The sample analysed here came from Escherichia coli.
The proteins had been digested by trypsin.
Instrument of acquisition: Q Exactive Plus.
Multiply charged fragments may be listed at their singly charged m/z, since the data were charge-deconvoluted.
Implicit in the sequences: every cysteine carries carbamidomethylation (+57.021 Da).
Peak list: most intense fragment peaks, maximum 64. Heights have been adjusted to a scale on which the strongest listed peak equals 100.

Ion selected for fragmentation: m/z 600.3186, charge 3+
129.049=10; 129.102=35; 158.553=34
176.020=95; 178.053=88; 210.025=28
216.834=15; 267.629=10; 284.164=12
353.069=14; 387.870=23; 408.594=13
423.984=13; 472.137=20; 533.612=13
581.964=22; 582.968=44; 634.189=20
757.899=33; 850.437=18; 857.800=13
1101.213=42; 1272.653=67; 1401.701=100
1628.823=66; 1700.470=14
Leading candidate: VANLEAQLAEAQTRER, fairly confident, 90%
PTMs: none
Elemental formula: C74H127N25O27
Monoisotopic mass: 1797.9333 Da
Precursor error: +0.4 ppm
Share of listed intensity explained: 33%
From protein: Protein GrpE (grpE, P09372)
Residues: 44-59
Protein's organism: Escherichia coli
Measured neutral mass: 1797.934 Da
Fragment matches: y12 1401.701 | y11 1272.653 | y14 1628.823 | y13++ 757.899 | y15++ 850.437